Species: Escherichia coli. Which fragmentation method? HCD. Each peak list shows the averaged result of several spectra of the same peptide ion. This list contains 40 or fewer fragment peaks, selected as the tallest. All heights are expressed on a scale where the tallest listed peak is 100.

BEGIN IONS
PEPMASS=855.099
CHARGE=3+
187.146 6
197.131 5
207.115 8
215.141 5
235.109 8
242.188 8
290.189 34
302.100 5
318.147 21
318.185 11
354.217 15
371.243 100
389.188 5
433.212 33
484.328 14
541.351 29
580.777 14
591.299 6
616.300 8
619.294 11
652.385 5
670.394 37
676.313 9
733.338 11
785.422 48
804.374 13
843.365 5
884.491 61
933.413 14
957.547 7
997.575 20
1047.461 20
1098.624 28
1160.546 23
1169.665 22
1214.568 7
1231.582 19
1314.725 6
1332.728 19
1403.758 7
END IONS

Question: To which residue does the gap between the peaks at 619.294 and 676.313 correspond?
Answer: Subtraction gives 57.019, which matches the residue mass of glycine (G) (57.021).

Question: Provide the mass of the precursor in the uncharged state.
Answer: M = (m/z − 1.00728) × 3 = 2562.275 Da.

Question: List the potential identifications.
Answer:
* [+57.0215]-LFDWGGAENLAYATLVDEGIPVR (0.98)

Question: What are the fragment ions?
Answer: y3 at 371.243 | y8 at 884.491 | y7 at 785.422 | y6 at 670.394 | a2 at 290.189 | b3 at 433.212 | y5 at 541.351 | y10 at 1098.624 | b10 at 1160.546 | y11 at 1169.665 | b9 at 1047.461 | y9 at 997.575 | b11 at 1231.582 | y12 at 1332.728 | y3-NH3 at 354.217 | y4 at 484.328 | b8 at 933.413 | b7 at 804.374 | b6 at 733.338 | b2 at 318.185 | b4 at 619.294 | b5 at 676.313 | internal AY at 235.109 | internal AY-CO at 207.115 | b11-NH3 at 1214.568 | y13 at 1403.758 | internal TL-CO at 187.146 | a4 at 591.299 | y12-H2O at 1314.725 | internal TL at 215.141 | internal DEG at 302.100 | y6-H2O at 652.385 | internal PV at 197.131

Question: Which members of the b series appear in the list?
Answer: b2, b3, b4, b5, b6, b7, b8, b9, b10 and b11.

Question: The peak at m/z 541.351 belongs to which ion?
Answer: Peak m/z 541.351 -> y5: the last 5 residues (GIPVR), charge 1+.

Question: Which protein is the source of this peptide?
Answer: 2-oxoglutarate dehydrogenase E1 component (sucA, P0AFG3), residues 590 to 612.

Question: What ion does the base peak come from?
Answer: m/z 371.243 is y3: the last 3 residues (PVR), charge 1+.